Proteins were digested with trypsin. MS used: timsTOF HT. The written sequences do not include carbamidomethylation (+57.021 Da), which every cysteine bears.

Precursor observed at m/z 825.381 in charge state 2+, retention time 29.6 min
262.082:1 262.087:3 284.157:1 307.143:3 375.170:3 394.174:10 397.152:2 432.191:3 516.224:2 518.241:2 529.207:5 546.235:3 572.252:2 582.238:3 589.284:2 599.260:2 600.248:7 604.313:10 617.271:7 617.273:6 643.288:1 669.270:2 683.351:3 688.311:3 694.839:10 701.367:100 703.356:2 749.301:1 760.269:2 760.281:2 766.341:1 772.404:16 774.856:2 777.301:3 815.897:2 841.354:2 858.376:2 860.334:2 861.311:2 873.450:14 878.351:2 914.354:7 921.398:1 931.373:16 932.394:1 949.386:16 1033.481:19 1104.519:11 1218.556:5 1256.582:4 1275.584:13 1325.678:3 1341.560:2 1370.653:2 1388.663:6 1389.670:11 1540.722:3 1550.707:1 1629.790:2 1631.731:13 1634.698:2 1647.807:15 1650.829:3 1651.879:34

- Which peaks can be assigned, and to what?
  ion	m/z
y2	307.143
y3	394.174
y5	604.313
y6	701.367
y7	772.404
y8	873.450
y9	1033.481
y10	1104.519
y11	1218.556
y12	1275.584
y13	1388.663
y13^2	694.839
y14^2	774.856
b2	262.087
b3	375.170
b4	432.191
b5	546.235
b6	617.271
b7	777.301
b8	878.351
b9	949.386
b12	1256.582
y6-H2O	683.351
y13-H2O	1370.653
y14-NH3^2	766.341
b5-NH3	529.207
b6-H2O	599.260
b6-NH3	600.248
b7-NH3	760.281
b8-H2O	860.334
b9-H2O	931.373
a5	518.241
a9	921.398
y13 isotope	1389.670

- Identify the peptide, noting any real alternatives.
  TCLGNACTAPPISCK (prob. 99%)

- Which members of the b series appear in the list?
  b2, b3, b4, b5, b6, b7, b8, b9 and b12.

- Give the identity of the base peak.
  That's y6 at m/z 701.367, in other words the last 6 residues (PPISCK), charge 1+.